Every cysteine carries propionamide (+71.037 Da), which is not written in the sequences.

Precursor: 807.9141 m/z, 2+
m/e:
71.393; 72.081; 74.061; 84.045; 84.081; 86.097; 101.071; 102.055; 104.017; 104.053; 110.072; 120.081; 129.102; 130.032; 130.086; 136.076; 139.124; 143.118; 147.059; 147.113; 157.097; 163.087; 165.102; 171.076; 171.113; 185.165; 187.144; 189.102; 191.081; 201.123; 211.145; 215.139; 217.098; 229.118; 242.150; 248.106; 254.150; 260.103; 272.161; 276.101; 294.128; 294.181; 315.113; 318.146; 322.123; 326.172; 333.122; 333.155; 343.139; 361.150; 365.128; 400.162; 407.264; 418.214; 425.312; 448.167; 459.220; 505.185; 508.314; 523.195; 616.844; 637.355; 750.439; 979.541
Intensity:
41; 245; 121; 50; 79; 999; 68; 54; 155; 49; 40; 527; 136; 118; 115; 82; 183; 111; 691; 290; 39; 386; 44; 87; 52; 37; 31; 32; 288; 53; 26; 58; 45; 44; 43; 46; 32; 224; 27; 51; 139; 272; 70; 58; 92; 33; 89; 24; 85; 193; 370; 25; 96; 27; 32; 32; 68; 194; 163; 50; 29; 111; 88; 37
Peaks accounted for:
147.113 → y1
294.181 → y2
407.264 → y3
508.314 → y4
637.355 → y5
750.439 → y6
979.541 → y8
191.081 → b1
365.128 → b2
523.195 → b4
129.102 → y1-H2O
130.086 → y1-NH3
616.844 → y11-H2O(2+)
448.167 → b3-H2O
505.185 → b4-H2O
163.087 → a1
143.118 → internal GL-CO
171.113 → internal GL
187.144 → internal LT-CO
215.139 → internal LT
242.150 → internal QI
248.106 → internal CT-CO
254.150 → internal TGL-H2O
272.161 → internal TGL
276.101 → internal CT
315.113 → internal CTG-H2O
333.122 → internal CTG
74.061 → imm T
84.045 → imm E-H2O
84.081 → imm K-NH3
86.097 → imm L/I
101.071 → imm Q
102.055 → imm E
120.081 → imm F
Likeliest peptide: [Carbamyl]-FCTGLTQIETLFK, good
Elemental formula: C73H115N17O22S | Theoretical neutral mass: 1613.8123 Da | Precursor mass error: +0.8 ppm | Organism: Homo sapiens | Precursor neutral mass: 1613.814 Da | Stretches of unproven order: T3-G4, T6-Q7

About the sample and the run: The origin of the sample is Homo sapiens. Recorded for this sample: strain: SH-SY5Y; material: cell lysate tryptic digest (pooled, untreated cells); treatment: none (unconverted control digest); dose: none. Digested with trypsin. The mass spectrometer used for acquisition was Q Exactive.